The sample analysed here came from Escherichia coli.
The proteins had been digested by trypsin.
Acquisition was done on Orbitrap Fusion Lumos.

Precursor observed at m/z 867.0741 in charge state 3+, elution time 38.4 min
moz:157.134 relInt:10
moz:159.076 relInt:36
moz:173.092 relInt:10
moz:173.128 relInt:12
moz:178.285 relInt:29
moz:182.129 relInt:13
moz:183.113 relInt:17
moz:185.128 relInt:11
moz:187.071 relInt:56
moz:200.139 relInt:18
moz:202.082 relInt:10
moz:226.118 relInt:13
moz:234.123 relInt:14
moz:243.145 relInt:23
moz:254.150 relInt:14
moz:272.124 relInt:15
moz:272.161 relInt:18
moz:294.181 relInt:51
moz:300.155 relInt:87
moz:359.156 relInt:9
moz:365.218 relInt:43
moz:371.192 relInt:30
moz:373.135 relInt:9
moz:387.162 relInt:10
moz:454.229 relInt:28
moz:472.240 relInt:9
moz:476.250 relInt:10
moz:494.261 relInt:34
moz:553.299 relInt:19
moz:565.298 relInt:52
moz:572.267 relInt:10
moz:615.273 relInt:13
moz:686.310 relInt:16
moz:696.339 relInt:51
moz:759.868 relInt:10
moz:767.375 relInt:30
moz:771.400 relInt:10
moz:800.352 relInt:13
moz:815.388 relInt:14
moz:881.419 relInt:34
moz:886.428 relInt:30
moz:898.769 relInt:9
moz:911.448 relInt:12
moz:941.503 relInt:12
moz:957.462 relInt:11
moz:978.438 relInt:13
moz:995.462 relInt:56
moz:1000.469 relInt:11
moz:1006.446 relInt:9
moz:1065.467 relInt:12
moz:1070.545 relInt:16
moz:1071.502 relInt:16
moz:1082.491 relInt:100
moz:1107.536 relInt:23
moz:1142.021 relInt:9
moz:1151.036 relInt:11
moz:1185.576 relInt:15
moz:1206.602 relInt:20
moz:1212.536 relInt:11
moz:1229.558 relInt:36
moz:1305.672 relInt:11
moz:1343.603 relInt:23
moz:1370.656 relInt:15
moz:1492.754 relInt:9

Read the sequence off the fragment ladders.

Neutral precursor mass: 2598.200 Da, from m/z 867.0741 at charge 3+.

The y series is read from the C-terminus and starts from water plus a proton (19.018):
y2 294.181: +275.163 = a gap consistent with F + K
y3 365.218: +71.037 = A
y4 494.261: +129.043 = E
y5 565.298: +71.037 = A
y6 696.339: +131.041 = M
y7 767.375: +71.036 = A
y8 881.419: +114.044 = N
y9 995.462: +114.043 = N
y10 1082.491: +87.029 = S
y11 1229.558: +147.067 = F
y12 1343.603: +114.045 = N
From the final y ion to the whole peptide (MH+): 1255.60 = an unassigned stretch

b series, read from the N-terminus, beginning at a proton (1.007):
b(n) 187.071: +186.064 = a gap consistent with W, or A + D, or E + G
b(n) 300.155: +113.084 = L/I
b(n) 371.192: +71.037 = A
b(n) 472.240: +101.048 = T
b(n) 941.503: +469.263 = an unassigned stretch
b(n) 1070.545: +129.042 = E
b(n) 1185.576: +115.031 = D
b(n) 1370.656: +185.080 = a gap consistent with A + N, or G + Q

From b 1185.576, y 1343.603 and the neutral mass: 71.04 = A

These steps get as far as [gap 186.064]LAT[gap 469.263]EDANFSNNAMAEA[gap 275.163], leaving the gaps open. Leu and Ile weigh the same, so both are written L.

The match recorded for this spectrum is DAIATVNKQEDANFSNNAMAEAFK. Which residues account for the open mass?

- DA: calculated 186.064, observed 186.064
- VNKQ: calculated 469.265, observed 469.263
- FK: calculated 275.163, observed 275.163
Its calculated mass is 2598.202 Da, and the precursor gives 2598.200.

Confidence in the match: almost certain, 99%
Interpreted peaks: 1082.49: y(10), 300.16: b(3), 187.07: b(2), 995.46: y(9), 565.30: y(5), 294.18: y(2), 696.34: y(6), 365.22: y(3), 159.08: a(2), 1229.56: y(11), 494.26: y(4), 881.42: y(8), 767.38: y(7), 371.19: b(4), 454.23: b(5)-H2O, 1343.60: y(12), 243.15: int(NK), 553.30: b(6)-H2O, 272.16: a(3), 183.11: y(3)^2, 1070.55: b(10), 1185.58: b(11), 272.12: int(AEA), 1370.66: b(13), 978.44: y(9)-NH3, 1065.47: y(10)-NH3, 941.50: b(9), 185.13: int(AI), 1212.54: y(11)-NH3, 387.16: int(SNNA), 202.08: int(SN), 157.13: int(AI-CO), 476.25: y(4)-H2O, 173.09: int(AT), 1006.45: y(18)-NH3^2, 373.14: int(QED), 472.24: b(5), 1142.02: y(21)-NH3^2